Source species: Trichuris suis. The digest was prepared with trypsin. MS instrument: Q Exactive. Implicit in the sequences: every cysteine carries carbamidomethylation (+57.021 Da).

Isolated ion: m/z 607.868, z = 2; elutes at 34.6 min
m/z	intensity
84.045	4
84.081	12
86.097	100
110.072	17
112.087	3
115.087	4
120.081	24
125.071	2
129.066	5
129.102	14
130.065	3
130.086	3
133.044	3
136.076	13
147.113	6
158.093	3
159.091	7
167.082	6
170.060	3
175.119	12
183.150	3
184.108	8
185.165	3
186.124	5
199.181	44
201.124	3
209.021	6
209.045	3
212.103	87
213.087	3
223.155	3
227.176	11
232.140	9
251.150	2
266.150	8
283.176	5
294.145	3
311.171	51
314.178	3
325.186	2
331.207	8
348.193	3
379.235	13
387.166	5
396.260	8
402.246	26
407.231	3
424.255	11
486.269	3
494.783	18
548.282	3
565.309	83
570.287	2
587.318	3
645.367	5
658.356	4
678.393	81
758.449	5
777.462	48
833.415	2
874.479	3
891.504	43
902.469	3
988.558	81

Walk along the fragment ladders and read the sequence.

The precursor sits at m/z 607.868 with charge 2+, so the neutral mass is 1213.721 Da.

y ions read from the C-terminal end; the starting point is water plus a proton (19.018):
y1 175.119: +156.101 = R
y2 232.140: +57.021 = G
y3 331.207: +99.067 = V
y4 402.246: +71.039 = A
y5 565.309: +163.063 = Y
y6 678.393: +113.084 = L/I
y7 777.462: +99.069 = V
y8 891.504: +114.042 = N
y9 988.558: +97.054 = P
How far from the last y ion to MH+? 226.17 = a mass that would fit L/I + L/I

That gives [226.17]PNVLYAVGR; these steps do not settle the rest. L is written for L/I.

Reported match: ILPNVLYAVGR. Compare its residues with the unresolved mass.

226.17 = IL (calculated 226.168)
The whole peptide comes to 1213.718 Da, against 1213.721 measured.

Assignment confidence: confident
What each peak is: 86.097 [imm(L/I)], 112.087 [imm(R-NH3)], 136.076 [imm(Y)], 158.093 [y1-NH3], 175.119 [y1], 184.108 [int(PN-CO)], 199.181 [a2], 212.103 [int(PN)], 227.176 [b2], 232.140 [y2], 311.171 [int(PNV)], 325.186 [int(LPN)], 331.207 [y3], 348.193 [int(LYA)], 402.246 [y4], 424.255 [int(LPNV)], 486.269 [y9-NH3++], 494.783 [y9++], 548.282 [y5-NH3], 565.309 [y5], 587.318 [int(PNVLY)], 658.356 [int(PNVLYA)], 678.393 [y6], 777.462 [y7], 874.479 [y8-NH3], 891.504 [y8], 988.558 [y9]